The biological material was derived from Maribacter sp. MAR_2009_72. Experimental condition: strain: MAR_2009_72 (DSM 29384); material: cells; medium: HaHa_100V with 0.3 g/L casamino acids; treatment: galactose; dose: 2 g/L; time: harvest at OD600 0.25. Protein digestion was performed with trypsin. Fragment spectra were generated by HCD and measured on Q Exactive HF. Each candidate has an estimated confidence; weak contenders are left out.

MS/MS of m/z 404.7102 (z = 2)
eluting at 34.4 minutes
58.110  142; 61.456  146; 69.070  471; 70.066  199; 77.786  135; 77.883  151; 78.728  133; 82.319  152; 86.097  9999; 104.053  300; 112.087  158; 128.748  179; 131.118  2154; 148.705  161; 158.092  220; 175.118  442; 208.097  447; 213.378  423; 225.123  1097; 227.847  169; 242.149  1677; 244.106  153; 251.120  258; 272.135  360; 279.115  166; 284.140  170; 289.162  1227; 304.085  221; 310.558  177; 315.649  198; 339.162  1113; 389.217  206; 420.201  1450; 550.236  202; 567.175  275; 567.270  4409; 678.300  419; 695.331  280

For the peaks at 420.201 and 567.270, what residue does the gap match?
For a gap of 147.069, the match is phenylalanine (F), with residue mass 147.068.

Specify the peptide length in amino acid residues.
A total of 7 residues.

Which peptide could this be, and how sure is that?
IQFMGGR 0.99

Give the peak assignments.
immonium L/I = 86.097 | immonium M = 104.053 | immonium R-NH3 = 112.087 | y1-NH3 = 158.092 | y1 = 175.118 | b2-NH3 = 225.123 | b2 = 242.149 | internal-FM-CO = 251.120 | y3-NH3 = 272.135 | internal-FM = 279.115 | y5²⁺ = 284.140 | y3 = 289.162 | b3 = 389.217 | y4 = 420.201 | y5 = 567.270 | y6-NH3 = 678.300 | y6 = 695.331

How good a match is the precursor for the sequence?
theoretical_mz=404.7103; error=-0.4 ppm.

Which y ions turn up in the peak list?
y1, y3, y4, y5 and y6.